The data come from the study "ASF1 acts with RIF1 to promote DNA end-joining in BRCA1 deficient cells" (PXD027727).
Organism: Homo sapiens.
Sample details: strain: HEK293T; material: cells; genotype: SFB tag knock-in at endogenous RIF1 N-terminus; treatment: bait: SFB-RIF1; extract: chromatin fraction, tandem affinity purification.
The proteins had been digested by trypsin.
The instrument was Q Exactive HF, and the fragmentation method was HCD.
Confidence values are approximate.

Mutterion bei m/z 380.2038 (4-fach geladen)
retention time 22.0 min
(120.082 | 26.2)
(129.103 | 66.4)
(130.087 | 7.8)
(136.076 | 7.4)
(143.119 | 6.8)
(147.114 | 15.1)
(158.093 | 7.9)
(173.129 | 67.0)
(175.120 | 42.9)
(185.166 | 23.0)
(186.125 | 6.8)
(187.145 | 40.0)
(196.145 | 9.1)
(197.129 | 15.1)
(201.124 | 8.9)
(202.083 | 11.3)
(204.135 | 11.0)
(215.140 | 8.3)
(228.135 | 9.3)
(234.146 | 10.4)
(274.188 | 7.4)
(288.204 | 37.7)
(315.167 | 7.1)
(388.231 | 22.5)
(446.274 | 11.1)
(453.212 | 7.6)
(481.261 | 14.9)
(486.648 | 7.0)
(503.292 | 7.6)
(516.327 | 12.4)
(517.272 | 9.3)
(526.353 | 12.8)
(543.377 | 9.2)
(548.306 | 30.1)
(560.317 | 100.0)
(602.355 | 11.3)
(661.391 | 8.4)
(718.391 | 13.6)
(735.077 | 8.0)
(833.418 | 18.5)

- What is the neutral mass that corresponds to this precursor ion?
  The expression (m/z − 1.00728) × 4 evaluates to 1516.786 Da.

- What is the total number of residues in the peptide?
  Residue count: 13.

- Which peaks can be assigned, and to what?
  175.12 y1; 274.19 y2; 388.23 y3; 516.33 y4; 718.39 y6; 833.42 y7; 481.26 y8++; 228.14 b2; 158.09 y1-NH3; 315.17 a3

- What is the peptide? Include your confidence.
  LNDTIKN[Deamidated]SDKNVR
ID confidence: 98%

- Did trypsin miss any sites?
  2 missed: after K6 and K10.

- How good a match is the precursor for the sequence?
  Theory gives m/z 380.2034; the error is then +1.0 ppm.

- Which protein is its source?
  Telomere-associated protein RIF1 (RIF1, Q5UIP0), residues 104 to 116.